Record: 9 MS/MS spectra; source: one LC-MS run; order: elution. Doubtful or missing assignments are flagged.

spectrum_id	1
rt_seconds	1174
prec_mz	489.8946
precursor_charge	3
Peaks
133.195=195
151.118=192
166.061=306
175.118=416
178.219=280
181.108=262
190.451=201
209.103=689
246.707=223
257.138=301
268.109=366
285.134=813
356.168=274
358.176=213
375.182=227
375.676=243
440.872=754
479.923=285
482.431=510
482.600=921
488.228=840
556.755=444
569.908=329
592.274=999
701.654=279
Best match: FHAHPESSERDR, probability 90%
Error: -2.1 ppm
Annotated peaks: y10(2+) at 592.274, y8(2+) at 488.228, b2 at 285.134, y11(3+) at 440.872, HA internal at 209.103, y9(2+) at 556.755, y1 at 175.118, a2 at 257.138, b3 at 356.168, HA-CO internal at 181.108, y6(2+) at 375.182

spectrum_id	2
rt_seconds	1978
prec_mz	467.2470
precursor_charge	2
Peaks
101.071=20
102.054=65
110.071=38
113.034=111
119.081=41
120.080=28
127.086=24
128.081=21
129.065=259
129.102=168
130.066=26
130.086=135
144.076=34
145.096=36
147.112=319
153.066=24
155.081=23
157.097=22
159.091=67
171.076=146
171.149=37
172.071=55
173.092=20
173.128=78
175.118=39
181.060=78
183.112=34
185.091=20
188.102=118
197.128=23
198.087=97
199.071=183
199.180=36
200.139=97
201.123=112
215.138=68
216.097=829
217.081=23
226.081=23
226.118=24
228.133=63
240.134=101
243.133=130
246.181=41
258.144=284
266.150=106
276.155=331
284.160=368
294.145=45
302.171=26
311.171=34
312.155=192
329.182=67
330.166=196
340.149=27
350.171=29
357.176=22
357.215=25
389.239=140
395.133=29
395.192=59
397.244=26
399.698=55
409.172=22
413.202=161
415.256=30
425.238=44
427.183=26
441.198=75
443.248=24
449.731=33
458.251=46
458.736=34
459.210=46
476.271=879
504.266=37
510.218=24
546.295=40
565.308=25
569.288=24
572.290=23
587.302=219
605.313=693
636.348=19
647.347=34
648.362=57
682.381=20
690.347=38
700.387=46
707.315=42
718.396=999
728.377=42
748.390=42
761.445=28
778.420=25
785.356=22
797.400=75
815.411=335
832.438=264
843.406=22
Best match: QSITDELK, probability 70%; alternatively QSITDLEK, probability 25%
The peaks leave doubt about the order of one residue pair.
Annotated peaks (top candidate): y6 at 718.396, b2 at 216.097, y5 at 605.313, SIT-H2O internal at 284.160, y1 at 147.112, y5-H2O at 587.302, ITD internal at 330.166, b3-NH3 at 312.155, b2-NH3 at 199.071, y1-H2O at 129.102, b4-NH3 at 413.202, y3 at 389.239, y1-NH3 at 130.086, EL internal at 243.133, a2 at 188.102, SI internal at 201.123, b2-H2O at 198.087, SI-CO internal at 173.128, IT internal at 215.138, b3 at 329.182, imm. E at 102.054, ITDE internal at 459.210, y6-H2O at 700.387, y4 at 504.266, SI-H2O internal at 183.112, b3-H2O at 311.171, prec-NH3(2+) at 458.736, SIT internal at 302.171, TD internal at 217.081, IT-H2O internal at 197.128, a1 at 101.071

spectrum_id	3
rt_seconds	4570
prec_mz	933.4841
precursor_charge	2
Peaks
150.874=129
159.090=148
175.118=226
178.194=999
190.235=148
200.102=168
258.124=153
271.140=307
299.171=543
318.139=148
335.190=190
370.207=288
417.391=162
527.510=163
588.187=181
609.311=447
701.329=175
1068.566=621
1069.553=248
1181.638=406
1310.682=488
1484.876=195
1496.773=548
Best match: VAQAWELAQFIHHTSK, probability 90%
Error: -2.6 ppm
Annotated peaks: y9 at 1068.566, y12 at 1496.773, b3 at 299.171, y11 at 1310.682, y5 at 609.311, y10 at 1181.638, AQA internal at 271.140, b4 at 370.207, y3 at 335.190, AQ internal at 200.102, AW internal at 258.124, imm. W at 159.090

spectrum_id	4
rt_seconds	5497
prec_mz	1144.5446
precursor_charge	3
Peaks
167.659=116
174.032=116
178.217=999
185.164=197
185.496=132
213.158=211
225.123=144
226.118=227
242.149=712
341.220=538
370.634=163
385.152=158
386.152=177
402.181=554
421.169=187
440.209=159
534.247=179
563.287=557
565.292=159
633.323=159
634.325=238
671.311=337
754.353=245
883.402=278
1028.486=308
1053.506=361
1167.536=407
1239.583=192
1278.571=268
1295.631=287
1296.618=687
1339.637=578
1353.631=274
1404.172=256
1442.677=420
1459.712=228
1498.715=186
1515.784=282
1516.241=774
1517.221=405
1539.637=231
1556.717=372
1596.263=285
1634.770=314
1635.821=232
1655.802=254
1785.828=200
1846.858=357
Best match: LQC[+57.0215]PQVDLFYLHAPDHGTPVEETLHAC[+57.0215]QR, probability 90%
Error: -2.0 ppm
Annotated peaks: b2 at 242.149, y11 at 1339.637, b3 at 402.181, b27-NH3(2+) at 1556.717, y16 at 1846.858, y5 at 671.311, y14 at 1634.770, y23(2+) at 1353.631, y21(2+) at 1239.583, y4 at 534.247, QC[+57.0215]P internal at 386.152, b3-NH3 at 385.152, b2-NH3 at 225.123

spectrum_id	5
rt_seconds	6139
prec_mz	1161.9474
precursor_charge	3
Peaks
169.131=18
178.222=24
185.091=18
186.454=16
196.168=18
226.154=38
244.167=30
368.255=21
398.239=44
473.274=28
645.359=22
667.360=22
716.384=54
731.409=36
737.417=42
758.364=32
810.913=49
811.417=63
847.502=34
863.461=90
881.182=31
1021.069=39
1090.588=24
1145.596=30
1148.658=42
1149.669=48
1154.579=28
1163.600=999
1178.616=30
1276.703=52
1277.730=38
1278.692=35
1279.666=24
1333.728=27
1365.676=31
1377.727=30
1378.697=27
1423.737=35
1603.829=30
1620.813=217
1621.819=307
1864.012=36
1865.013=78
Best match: KPPPGSLAVTTVGATTAGSGLPTGSTSNIFAATGATPK, probability 90%
Error: -1.5 ppm
Annotated peaks: y17 isotope at 1621.819, y17 at 1620.813, y9 at 863.461, b21 isotope at 1865.013, y17(2+) isotope at 811.417, y8 at 716.384, b14 at 1276.703, y17(2+) at 810.913, b12 isotope at 1149.669, y4-H2O at 398.239, b12 at 1148.658, b2 at 226.154, b8-NH3 at 731.409, b21 at 1864.012, y13 at 1278.692, b9 at 847.502, y14 at 1365.676, y2 at 244.167, b26-NH3(2+) at 1145.596, y5 at 473.274, y11 at 1090.588, y7 at 645.359

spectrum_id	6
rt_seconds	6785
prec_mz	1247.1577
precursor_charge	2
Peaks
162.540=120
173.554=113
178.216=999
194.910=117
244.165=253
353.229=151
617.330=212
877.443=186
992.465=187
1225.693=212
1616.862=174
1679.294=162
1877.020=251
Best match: LPDYKPYPMYPATTSLVNVVPK, probability 60%; alternatively something else, probability 40%
Annotated peaks: y2 at 244.165, y17 at 1877.020, y12 at 1225.693, b5 at 617.330, b7 at 877.443, y15 at 1616.862

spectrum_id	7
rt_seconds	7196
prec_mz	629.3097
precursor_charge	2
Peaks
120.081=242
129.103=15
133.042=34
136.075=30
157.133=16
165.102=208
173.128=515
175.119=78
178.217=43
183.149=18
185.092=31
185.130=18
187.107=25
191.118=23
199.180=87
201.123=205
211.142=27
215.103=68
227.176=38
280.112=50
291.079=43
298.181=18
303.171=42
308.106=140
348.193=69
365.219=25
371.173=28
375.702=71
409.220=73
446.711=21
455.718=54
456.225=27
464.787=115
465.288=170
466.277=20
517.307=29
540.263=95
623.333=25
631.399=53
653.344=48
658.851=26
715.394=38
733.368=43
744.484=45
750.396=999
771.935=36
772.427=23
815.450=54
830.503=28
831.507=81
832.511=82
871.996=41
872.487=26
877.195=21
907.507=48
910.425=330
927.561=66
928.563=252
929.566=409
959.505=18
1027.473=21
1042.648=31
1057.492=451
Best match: SIFC[+57.0215]PLMSFR, probability 99%
Error: +0.2 ppm
Annotated peaks: y6 at 750.396, a2 at 173.128, y8 at 1057.492, y7 at 910.425, imm. F at 120.081, b2 at 201.123, FC[+57.0215] internal at 308.106, y4 at 540.263, y1 at 175.119, y3 at 409.220, y6(2+) at 375.702, b3 at 348.193, y7(2+) at 455.718, FC[+57.0215]-CO internal at 280.112, y5 at 653.344, y6-NH3 at 733.368, imm. C(cam) at 133.042, C[+57.0215]PL internal at 371.173, PL internal at 211.142, y7-H2O(2+) at 446.711, PL-CO internal at 183.149

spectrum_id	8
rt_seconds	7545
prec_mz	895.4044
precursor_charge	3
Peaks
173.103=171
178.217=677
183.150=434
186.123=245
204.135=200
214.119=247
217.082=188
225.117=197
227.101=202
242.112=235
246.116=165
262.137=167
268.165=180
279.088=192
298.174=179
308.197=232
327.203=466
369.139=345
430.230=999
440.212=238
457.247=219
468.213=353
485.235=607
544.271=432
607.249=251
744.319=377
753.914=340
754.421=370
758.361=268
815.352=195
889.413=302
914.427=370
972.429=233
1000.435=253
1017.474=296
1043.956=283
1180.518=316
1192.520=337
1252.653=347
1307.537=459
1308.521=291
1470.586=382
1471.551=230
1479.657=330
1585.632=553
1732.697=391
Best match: DTC[+57.0215]PPLMLYNPTTYQMDVNPEGK, probability 90%
Error: -2.0 ppm
Annotated peaks: y4 at 430.230, y5 at 544.271, y13 at 1479.657, y10 at 1180.518, y8 at 889.413, y9 at 1017.474, y7 at 758.361, y9-NH3 at 1000.435, y2-H2O at 186.123, VNPE internal at 440.212, PPL internal at 308.197, y2 at 204.135, b7 at 815.352, b2 at 217.082

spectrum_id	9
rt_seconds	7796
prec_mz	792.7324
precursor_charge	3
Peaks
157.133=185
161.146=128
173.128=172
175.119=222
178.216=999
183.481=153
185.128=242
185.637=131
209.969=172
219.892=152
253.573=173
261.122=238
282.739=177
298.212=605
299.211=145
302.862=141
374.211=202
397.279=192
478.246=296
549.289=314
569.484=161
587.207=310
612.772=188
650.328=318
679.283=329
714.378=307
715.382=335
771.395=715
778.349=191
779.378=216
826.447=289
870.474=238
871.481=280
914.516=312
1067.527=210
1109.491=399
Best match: ALLVLWDINTQSNEETAGM[+15.9949]VR, probability 90%
Error: -1.6 ppm
Annotated peaks: prec-CH4SO(3+) at 771.395, b3 at 298.212, y10 at 1109.491, y6 at 650.328, y5 at 549.289, y4 at 478.246, b2 at 185.128, y1 at 175.119, y7 at 779.378, b4 at 397.279, a2 at 157.133

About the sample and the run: In terms of species, the sample is from Homo sapiens. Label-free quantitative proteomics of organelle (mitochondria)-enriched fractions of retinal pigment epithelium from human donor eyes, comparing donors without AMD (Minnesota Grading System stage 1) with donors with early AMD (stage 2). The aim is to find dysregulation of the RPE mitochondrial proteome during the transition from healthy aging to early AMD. Experimental condition: material: retinal pigment epithelium, organelle-enriched fraction; clinical group: early AMD (Minnesota Grading System stage 2). enzyme=trypsin. Instrument: Orbitrap Fusion Lumos.